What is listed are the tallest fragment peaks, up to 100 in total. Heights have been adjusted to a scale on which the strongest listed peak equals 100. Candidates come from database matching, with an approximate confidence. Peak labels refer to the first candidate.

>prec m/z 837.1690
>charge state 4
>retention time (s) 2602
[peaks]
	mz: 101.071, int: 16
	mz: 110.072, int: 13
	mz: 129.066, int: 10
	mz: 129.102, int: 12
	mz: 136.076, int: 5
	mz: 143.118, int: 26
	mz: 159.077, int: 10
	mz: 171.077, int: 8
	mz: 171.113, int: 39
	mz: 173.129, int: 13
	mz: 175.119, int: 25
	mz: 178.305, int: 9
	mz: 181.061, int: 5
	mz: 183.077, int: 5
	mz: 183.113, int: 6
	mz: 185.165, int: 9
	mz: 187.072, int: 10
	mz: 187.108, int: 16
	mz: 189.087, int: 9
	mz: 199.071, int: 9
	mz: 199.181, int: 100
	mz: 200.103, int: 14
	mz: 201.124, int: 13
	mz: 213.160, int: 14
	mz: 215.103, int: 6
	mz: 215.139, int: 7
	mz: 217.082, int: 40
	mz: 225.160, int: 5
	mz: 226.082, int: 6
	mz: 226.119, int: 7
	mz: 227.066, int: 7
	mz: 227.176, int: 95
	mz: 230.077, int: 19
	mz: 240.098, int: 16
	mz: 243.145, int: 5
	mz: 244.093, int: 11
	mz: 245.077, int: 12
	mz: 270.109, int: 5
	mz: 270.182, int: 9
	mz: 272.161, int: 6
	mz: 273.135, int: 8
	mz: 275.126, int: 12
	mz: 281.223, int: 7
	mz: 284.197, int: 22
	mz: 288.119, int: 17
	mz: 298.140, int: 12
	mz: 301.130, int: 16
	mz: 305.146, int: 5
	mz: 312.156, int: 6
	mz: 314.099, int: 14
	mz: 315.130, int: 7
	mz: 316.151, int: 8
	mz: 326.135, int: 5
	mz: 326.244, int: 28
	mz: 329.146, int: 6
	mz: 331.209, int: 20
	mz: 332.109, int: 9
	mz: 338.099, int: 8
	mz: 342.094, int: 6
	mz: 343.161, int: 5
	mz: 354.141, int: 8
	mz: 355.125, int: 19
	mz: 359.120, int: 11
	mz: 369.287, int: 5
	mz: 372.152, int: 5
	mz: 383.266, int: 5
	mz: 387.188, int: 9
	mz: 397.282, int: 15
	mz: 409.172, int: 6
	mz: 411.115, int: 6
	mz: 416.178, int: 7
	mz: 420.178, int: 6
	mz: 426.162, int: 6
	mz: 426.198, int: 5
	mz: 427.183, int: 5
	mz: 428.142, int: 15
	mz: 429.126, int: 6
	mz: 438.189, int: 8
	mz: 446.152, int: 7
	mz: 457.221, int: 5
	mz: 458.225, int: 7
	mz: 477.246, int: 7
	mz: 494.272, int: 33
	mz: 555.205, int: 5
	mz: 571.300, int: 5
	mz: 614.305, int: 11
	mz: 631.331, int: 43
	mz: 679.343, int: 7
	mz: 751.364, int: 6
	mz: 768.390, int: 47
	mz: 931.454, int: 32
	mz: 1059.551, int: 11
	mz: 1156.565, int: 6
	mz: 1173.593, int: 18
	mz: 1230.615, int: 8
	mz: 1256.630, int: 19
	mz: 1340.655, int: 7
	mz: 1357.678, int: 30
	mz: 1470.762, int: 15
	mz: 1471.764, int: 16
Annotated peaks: y1 +R at 175.119, y3 +GV at 331.209, y4 +Y at 494.272, y5 +H at 631.331, y6 +H at 768.390, y7 +Y at 931.454, y8 +K at 1059.551, y9 +N at 1173.593, b2 +LL at 227.176, b3 +V at 326.244, b4 +A at 397.282, y4-NH3 at 477.246, y5-NH3 at 614.305, y6-NH3 at 751.364, y9-NH3 at 1156.565, y10-CH4SO at 1256.630, y11-CH4SO at 1357.678, y12-CH4SO at 1470.762, a2 at 199.181, a4 at 369.287, internal TDA-H2O at 270.109, internal VAV at 270.182, internal AVT at 272.161, internal LVA at 284.197, internal TDA at 288.119, internal VTD-H2O at 298.140, internal DES-H2O at 314.099, internal DAQ at 315.130, internal VTD at 316.151, internal DVN at 329.146, internal DES at 332.109, internal QDV at 343.161, internal NDE at 359.120, internal QQD at 372.152, internal LVAV at 383.266, internal AVTD at 387.188, internal TDAQ at 416.178, internal YHH at 438.189, internal NDES at 446.152, internal HYGV at 457.221, imm Q at 101.071, imm H at 110.072, imm Y at 136.076, y12-CH4SO M+1 at 1471.764
Putative IDs: {"LLVAVTDAQQDVNDESIITM(ox)NKYHHYGVR": "90%"}
Modified residues: oxidation on M20 | Formula: C145H229N41O48S | Precursor neutral mass: 3344.647 Da

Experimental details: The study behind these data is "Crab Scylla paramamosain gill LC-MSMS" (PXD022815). Taxonomy: Scylla paramamosain. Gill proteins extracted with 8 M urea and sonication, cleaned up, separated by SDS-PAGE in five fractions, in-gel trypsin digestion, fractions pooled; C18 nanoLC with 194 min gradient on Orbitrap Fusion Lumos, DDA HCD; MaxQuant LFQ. Digest: trypsin. Instrument and fragmentation method: Orbitrap Fusion Lumos, HCD.